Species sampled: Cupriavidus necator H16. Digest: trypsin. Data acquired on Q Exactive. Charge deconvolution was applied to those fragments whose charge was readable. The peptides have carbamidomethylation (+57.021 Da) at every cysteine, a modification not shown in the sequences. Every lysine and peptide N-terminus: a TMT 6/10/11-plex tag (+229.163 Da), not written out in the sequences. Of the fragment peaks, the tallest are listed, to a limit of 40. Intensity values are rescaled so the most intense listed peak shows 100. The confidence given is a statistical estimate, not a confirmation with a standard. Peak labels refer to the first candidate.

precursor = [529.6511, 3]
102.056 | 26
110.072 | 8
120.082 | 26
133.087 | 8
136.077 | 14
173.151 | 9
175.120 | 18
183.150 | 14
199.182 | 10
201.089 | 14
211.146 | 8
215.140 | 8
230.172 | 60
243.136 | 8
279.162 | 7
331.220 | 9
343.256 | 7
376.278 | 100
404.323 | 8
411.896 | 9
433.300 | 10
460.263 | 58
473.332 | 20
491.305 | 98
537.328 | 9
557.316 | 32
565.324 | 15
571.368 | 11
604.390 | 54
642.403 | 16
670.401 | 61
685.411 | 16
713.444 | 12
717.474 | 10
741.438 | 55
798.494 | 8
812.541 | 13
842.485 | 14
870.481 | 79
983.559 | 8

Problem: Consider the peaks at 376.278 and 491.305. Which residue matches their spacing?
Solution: The residue mass of aspartate (D) is 115.027, which matches the gap of 115.027.

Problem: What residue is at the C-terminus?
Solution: Lysine [K].

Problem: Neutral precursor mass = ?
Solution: A neutral mass of 1585.931 Da follows from (m/z − 1.00728) × 3.

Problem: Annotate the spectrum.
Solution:
376.278: y1+
491.305: y2+
870.481: b6+
670.401: b4+
230.172: intact tag
460.263: b2+
741.438: b5+
604.390: y3+
557.316: b3+
102.056: imm. E
642.403: a4+
183.150: int. PL-CO
201.089: int. AE
842.485: a6+
713.444: a5+
717.474: y4+
331.220: b1+
211.146: int. PL
243.136: int. EL
983.559: b7+
215.140: int. EL-CO

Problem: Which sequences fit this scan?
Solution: TEPLAELLDK (near certain)

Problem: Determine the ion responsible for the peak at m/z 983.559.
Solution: m/z 983.559 represents b7+, namely the first 7 residues (TEPLAEL), charge 1+.

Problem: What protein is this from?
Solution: Glutathione S-transferase (H16_A2663, Q0K8C8), residues 143 to 152.

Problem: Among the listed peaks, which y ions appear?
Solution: y1, y2, y3 and y4.

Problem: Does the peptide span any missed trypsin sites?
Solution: It has none.